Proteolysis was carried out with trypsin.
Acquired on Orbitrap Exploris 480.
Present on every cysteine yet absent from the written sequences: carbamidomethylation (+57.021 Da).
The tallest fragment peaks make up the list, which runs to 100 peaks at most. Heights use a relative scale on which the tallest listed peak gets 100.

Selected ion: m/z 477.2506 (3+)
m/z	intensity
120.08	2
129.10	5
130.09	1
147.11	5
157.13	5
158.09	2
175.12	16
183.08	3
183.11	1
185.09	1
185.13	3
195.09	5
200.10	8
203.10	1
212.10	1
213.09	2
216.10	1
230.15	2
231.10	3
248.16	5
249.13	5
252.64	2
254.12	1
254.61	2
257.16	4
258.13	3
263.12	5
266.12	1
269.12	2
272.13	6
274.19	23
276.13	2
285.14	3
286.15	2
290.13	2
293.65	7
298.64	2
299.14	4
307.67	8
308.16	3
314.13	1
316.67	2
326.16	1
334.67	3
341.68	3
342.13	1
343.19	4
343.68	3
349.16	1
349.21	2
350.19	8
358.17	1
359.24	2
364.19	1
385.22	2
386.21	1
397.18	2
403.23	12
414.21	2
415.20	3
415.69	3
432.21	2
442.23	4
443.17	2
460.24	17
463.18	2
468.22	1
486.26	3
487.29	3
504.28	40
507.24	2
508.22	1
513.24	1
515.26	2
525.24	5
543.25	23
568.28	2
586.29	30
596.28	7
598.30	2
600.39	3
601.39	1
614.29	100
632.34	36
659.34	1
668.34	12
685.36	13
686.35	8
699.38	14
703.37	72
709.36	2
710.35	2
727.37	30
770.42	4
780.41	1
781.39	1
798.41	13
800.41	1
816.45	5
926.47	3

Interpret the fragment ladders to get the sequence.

Precursor at m/z 477.2506 and 3+, hence neutral mass 1428.730 Da.

y ladder as read from the C-terminus, with water plus a proton (19.018) as the base:
y1 175.12: +156.10 = R
y2 274.19: +99.07 = V
y3 403.23: +129.04 = E
y4 504.28: +101.05 = T
y5 632.34: +128.06 = Q
y6 703.37: +71.03 = A
y7 816.45: +113.08 = L/I
MH+ - last y ion: 613.29 = an unassigned stretch

For the b series, read from the N-terminus and start from a proton (1.007):
b2 286.15: +285.14 = a gap that may be E + R, or V + W (this step gives no order)
b3 415.20: +129.05 = E
b4 543.25: +128.05 = Q
b5 614.29: +71.04 = A
b6 727.37: +113.08 = L/I
b7 798.41: +71.04 = A
b8 926.47: +128.06 = Q

Reading, N- to C-terminus: {285.14}EQALAQTEVR (unresolved stretches are given as masses). Mass does not tell L from I, so L stands for either.

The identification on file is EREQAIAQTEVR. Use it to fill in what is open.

The gap of 285.14 is ER, calculated 285.144.
Calculated mass 1428.732 Da; observed 1428.730 Da.

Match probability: 99%
Labelled peaks:
175.12 → y1
274.19 → y2
403.23 → y3
504.28 → y4
252.64 → y4^2
632.34 → y5
316.67 → y5^2
703.37 → y6
816.45 → y7
286.15 → b2
415.20 → b3
543.25 → b4
272.13 → b4^2
614.29 → b5
727.37 → b6
364.19 → b6^2
798.41 → b7
926.47 → b8
158.09 → y1-17
257.16 → y2-17
385.22 → y3-18
386.21 → y3-17
486.26 → y4-18
307.67 → y5-18^2
308.16 → y5-17^2
685.36 → y6-18
686.35 → y6-17
343.19 → y6-18^2
343.68 → y6-17^2
269.12 → b2-17
397.18 → b3-18
525.24 → b4-18
263.12 → b4-18^2
596.28 → b5-18
298.64 → b5-18^2
299.14 → b5-17^2
709.36 → b6-18
710.35 → b6-17
780.41 → b7-18
781.39 → b7-17
515.26 → a4
586.29 → a5
699.38 → a6
770.42 → a7
157.13 → int(AI-28)
185.13 → int(AI)
200.10 → int(QA)
203.10 → int(TE-28)
213.09 → int(TE-18)
231.10 → int(TE)
414.21 → int(REQ)
442.23 → int(EQAI)